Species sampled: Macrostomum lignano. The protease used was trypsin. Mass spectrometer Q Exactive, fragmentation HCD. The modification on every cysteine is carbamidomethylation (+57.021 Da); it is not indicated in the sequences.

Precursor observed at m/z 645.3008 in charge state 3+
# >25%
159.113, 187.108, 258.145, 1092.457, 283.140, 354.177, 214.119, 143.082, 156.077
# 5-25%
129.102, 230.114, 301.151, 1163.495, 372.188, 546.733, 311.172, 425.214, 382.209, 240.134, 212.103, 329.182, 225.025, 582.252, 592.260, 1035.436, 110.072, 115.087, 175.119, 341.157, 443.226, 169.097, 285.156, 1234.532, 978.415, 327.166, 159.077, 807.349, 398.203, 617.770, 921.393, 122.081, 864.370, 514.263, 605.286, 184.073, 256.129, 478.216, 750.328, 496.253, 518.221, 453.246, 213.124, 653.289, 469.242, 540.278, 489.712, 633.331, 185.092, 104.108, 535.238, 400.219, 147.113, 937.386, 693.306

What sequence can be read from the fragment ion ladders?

Given a precursor m/z of 645.3008 and a charge of 3+, the neutral mass equals 1932.881 Da.

y series, C-terminal end first, starting from the mass of water plus a proton (19.018):
y1 156.077: +137.059 = H
y? 341.157: +185.080 = tentatively A + N, or G + Q, order unknown
y? 478.216: +137.059 = H
y? 535.238: +57.022 = G
y? 592.260: +57.022 = G
y? 693.306: +101.046 = T
y? 750.328: +57.022 = G
y? 807.349: +57.021 = G
y? 864.370: +57.021 = G
y? 921.393: +57.023 = G
y? 978.415: +57.022 = G
y? 1035.436: +57.021 = G
y? 1092.457: +57.021 = G
y? 1163.495: +71.038 = A
y? 1234.532: +71.037 = A
From the final y ion to the full peptide (MH+): 699.36 = a stretch of undetermined residues

b ladder from the N-terminus, baseline proton = 1.007:
b2 187.108: +186.101 = tentatively S + V, order unknown
b3 258.145: +71.037 = A
b4 329.182: +71.037 = A
b5 400.219: +71.037 = A

Joining the ladders at b 400.219 and y 1234.532: 300.14 = a stretch of undetermined residues

What the steps support is (186.101 Da)AAA(300.14 Da)AAGGGGGGGTGGH(185.080 Da)H; they leave the rest open.

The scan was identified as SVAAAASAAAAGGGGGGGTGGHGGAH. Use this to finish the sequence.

SV accounts for the 186.101 gap (calc. 186.100).
ASAA accounts for the 300.14 gap (calc. 300.143).
GGA accounts for the 185.080 gap (calc. 185.080).
Total: 1932.879 Da calculated, 1932.881 Da from the precursor.

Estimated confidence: 99%
Assignments:
m/z 159.113: a2
m/z 187.108: b2
m/z 258.145: b3
m/z 1092.457: y15
m/z 214.119: int AAA
m/z 143.082: int AA
m/z 156.077: y1
m/z 230.114: int AAS
m/z 301.151: int AAAS
m/z 1163.495: y16
m/z 546.733: y15²⁺
m/z 311.172: b4-H2O
m/z 382.209: b5-H2O
m/z 240.134: b3-H2O
m/z 212.103: int AAS-H2O
m/z 329.182: b4
m/z 582.252: y16²⁺
m/z 592.260: y7
m/z 1035.436: y14
m/z 110.072: imm H
m/z 115.087: int AA-CO
m/z 341.157: y4
m/z 169.097: b2-H2O
m/z 285.156: int AAAA
m/z 1234.532: y17
m/z 978.415: y13
m/z 159.077: int AS
m/z 807.349: y10
m/z 617.770: y17²⁺
m/z 921.393: y12
m/z 864.370: y11
m/z 478.216: y5
m/z 750.328: y9
m/z 518.221: y14²⁺
m/z 453.246: b6-H2O
m/z 653.289: y18²⁺
m/z 540.278: b7-H2O
m/z 489.712: y13²⁺
m/z 535.238: y6
m/z 400.219: b5
m/z 693.306: y8